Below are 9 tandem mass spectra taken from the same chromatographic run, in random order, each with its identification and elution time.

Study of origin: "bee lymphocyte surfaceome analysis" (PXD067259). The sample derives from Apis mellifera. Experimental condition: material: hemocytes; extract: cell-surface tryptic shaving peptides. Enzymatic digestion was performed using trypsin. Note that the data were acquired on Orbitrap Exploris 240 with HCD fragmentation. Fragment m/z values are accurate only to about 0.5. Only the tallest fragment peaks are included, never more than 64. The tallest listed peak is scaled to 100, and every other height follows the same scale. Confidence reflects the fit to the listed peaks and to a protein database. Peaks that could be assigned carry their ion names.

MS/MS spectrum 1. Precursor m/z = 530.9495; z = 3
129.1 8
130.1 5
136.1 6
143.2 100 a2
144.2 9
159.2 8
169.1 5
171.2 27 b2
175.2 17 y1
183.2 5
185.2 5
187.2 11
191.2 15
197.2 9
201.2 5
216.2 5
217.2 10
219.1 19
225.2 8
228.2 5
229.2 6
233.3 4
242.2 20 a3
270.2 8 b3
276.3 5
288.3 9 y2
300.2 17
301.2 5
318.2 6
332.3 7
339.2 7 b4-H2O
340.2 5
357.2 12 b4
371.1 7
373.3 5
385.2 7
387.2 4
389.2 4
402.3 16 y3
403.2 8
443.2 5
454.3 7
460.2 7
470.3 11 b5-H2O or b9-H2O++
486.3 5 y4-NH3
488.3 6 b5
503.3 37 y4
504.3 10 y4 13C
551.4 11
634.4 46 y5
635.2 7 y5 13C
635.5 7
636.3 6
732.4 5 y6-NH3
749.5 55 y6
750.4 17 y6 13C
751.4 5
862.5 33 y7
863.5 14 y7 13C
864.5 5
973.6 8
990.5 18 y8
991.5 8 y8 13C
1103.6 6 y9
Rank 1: GIVSMLQLDMTNIR
Est. probability: 0.99
Next best: none found
Retention time: 49.5 min

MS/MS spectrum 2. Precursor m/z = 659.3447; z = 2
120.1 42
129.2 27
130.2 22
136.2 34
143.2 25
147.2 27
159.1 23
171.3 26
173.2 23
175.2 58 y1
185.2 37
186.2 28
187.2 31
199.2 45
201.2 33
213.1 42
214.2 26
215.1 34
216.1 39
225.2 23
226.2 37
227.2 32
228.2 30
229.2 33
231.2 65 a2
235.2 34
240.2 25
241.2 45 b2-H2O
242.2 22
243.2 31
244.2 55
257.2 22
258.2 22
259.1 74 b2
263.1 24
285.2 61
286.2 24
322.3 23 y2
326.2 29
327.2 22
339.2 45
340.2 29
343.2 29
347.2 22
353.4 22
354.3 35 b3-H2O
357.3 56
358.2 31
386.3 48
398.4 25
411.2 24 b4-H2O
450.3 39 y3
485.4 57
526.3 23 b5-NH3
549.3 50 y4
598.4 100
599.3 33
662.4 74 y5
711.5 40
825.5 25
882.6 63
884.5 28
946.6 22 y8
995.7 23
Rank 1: EELGNILVQM[+15.9949]R
Est. probability: 0.99
Next best: none found
Retention time: 28.9 min

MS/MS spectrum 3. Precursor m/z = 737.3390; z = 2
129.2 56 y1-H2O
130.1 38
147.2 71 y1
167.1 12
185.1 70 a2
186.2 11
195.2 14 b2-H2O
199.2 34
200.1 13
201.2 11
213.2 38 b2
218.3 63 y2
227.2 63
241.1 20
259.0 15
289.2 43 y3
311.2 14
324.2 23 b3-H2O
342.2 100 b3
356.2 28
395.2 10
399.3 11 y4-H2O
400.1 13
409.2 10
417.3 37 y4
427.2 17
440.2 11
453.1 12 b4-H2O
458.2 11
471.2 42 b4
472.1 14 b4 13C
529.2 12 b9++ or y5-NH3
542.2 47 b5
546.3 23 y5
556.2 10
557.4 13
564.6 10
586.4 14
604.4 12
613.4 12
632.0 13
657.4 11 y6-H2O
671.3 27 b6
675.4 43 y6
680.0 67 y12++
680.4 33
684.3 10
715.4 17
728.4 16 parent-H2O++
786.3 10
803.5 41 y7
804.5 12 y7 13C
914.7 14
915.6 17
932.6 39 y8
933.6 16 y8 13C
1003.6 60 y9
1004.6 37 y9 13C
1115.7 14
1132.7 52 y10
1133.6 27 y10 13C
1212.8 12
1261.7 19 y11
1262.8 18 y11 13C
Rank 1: DPEEAEKEEQAAK
Est. probability: 0.99
Next best: none found
Retention time: 7.6 min

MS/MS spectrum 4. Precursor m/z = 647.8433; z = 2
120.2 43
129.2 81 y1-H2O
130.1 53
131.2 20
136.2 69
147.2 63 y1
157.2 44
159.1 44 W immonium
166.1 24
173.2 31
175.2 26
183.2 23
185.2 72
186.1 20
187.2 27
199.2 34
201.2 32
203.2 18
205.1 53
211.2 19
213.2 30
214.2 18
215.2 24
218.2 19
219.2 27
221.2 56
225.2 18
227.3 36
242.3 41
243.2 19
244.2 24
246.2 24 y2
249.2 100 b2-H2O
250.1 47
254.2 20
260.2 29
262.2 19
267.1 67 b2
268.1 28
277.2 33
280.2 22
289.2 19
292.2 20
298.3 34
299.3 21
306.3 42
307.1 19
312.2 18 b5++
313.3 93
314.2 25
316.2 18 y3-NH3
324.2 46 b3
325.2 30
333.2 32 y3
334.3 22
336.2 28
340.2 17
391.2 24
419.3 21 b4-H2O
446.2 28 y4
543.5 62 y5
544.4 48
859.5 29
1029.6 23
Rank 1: EHGIWEPLSVK
Est. probability: 0.99
Next best: none found
Retention time: 29.1 min

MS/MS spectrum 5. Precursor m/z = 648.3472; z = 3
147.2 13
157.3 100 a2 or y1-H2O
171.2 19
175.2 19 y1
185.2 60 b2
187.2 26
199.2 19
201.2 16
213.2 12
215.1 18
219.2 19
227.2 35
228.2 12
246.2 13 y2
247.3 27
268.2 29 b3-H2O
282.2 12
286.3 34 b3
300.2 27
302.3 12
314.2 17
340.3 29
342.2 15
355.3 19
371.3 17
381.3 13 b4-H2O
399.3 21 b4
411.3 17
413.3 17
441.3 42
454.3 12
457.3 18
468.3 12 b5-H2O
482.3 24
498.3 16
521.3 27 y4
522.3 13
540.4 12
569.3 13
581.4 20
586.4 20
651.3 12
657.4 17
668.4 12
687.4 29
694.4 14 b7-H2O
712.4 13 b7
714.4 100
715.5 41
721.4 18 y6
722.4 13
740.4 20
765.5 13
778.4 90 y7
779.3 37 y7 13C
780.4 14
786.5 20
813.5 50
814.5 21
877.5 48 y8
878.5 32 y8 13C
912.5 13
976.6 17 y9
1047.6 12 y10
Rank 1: AITLSPELAAVVGAEQM[+15.9949]AR
Est. probability: 0.99
Next best: none found
Retention time: 47.7 min

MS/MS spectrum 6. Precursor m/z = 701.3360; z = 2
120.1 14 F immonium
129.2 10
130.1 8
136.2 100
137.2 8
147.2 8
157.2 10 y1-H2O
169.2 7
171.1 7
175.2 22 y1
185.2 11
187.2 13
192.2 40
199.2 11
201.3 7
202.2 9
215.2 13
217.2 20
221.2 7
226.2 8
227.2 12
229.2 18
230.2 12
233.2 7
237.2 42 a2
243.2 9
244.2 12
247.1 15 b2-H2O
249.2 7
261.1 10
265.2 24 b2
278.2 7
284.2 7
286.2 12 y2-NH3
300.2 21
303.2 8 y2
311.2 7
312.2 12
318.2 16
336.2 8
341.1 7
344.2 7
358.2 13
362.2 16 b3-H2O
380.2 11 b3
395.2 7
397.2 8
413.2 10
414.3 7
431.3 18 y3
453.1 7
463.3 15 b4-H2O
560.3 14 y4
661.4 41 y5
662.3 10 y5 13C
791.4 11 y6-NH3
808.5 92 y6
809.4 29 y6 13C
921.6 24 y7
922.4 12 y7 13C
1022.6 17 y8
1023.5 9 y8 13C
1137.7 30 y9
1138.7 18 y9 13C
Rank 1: YTDTLFTEQQR
Est. probability: 0.99
Next best: none found
Retention time: 21.0 min

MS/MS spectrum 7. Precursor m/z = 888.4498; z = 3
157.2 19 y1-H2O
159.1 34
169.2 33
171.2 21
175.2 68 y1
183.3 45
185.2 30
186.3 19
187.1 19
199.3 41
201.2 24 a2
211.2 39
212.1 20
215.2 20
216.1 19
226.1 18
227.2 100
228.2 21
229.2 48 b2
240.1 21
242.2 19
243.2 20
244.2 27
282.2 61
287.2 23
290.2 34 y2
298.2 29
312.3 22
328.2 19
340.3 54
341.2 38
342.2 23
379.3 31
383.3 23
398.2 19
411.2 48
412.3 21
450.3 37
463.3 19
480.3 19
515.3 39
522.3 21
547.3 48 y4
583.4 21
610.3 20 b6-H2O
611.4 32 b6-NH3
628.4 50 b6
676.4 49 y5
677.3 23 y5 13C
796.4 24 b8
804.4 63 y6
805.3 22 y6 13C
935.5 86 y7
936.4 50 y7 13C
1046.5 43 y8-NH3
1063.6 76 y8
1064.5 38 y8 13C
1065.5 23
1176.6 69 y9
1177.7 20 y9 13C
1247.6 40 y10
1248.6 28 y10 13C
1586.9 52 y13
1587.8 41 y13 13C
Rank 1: LDLTNAPAPLAPELALQMQEQEDR
Est. probability: 0.99
Next best: none found
Retention time: 49.4 min

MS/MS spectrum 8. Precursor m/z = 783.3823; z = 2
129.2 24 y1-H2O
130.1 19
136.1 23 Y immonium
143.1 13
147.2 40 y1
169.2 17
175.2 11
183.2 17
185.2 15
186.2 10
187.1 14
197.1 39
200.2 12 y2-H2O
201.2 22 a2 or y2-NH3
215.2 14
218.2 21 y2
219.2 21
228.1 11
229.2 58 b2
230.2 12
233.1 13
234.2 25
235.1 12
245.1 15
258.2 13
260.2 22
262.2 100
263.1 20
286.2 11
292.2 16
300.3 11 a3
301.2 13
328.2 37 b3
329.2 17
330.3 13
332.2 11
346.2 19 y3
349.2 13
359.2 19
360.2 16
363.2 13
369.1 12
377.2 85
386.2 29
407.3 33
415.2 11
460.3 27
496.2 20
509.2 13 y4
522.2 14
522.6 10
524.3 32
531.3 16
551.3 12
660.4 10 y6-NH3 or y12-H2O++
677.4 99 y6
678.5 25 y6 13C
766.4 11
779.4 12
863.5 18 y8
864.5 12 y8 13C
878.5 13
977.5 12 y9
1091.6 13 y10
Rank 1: LDVFNNGEPAYQAK
Est. probability: 0.99
Next best: none found
Retention time: 25.5 min

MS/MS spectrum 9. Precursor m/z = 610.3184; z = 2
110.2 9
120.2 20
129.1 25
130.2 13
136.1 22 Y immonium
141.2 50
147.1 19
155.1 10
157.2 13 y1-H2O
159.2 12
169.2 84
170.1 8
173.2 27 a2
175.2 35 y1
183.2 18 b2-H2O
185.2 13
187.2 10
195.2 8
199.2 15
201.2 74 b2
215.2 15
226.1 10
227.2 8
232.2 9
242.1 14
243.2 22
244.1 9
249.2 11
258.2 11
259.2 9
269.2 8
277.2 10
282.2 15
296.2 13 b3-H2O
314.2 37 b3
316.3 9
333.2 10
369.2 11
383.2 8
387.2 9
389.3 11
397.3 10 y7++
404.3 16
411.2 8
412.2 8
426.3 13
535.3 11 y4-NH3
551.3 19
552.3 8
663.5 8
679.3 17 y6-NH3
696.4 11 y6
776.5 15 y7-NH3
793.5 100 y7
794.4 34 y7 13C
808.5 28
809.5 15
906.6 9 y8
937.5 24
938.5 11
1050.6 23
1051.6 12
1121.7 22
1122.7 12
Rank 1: EALIPGSVYDR
Est. probability: 0.99
Next best: none found
Retention time: 26.0 min